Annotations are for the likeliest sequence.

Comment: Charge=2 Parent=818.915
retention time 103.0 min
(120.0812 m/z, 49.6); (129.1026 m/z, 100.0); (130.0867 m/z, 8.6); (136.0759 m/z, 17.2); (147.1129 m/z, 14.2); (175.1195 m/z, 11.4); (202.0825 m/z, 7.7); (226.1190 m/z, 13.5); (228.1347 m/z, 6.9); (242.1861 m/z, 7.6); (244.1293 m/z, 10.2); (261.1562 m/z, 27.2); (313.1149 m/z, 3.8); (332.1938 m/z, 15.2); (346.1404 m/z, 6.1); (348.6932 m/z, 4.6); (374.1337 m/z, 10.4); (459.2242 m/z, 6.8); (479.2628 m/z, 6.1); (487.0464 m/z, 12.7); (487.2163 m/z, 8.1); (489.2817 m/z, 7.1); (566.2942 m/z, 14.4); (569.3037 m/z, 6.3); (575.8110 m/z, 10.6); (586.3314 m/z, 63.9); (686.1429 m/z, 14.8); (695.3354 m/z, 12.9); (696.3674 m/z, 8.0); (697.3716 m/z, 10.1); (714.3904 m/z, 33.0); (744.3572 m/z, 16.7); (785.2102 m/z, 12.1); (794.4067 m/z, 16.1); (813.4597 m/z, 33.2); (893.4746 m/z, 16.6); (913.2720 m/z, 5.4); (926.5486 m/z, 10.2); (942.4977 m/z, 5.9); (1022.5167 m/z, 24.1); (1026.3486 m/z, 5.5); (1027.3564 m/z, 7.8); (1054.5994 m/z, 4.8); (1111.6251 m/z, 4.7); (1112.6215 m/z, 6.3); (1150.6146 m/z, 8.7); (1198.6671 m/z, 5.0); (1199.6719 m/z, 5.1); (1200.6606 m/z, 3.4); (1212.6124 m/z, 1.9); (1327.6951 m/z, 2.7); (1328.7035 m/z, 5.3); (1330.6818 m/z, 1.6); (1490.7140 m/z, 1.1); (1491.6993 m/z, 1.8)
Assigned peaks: y1 +K = 147.11; y2 +N = 261.16; y3 +A = 332.19; y4 +F = 479.26; y5 +S = 566.29; y6 +E = 695.34; y7 +V = 794.41; y8 +V = 893.47; y9 +E = 1022.52; y10 +K = 1150.61; y10++ = 575.81; b3 +(pyro)-QDF = 374.13; b4 +L = 487.22; b6 +KE = 744.36; b8 +VV = 942.50; b13 = 1490.71; y1-H2O = 129.10; y1-NH3 = 130.09; y2-NH3 = 244.13; y12-NH3++ = 697.37; a3 = 346.14; a4 = 459.22; Imm-F = 120.08
Sequence: (pyro)-QDFLKEVVESFANK
Chance of being right: 0.99
Formula: C75H113N17O24 | Calculated monoisotopic mass: 1635.8144 Da | Backbone bonds with an ion: 11 of 13 | Source protein: E3 SUMO-protein ligase RanBP2 (Ranbp2, Q9ERU9) | Species: Mus musculus | Observed mass: 1635.815 Da | Residues the ladder does not order: Q1-F3

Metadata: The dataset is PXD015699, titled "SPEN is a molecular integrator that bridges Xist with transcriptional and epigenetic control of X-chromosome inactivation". Biological source: Mus musculus. Recorded for this sample: material: nuclear extract; extract: GFP-trap immunoprecipitate. Proteins were digested with trypsin. MS2 spectra: HCD, acquired on Q Exactive HF-X.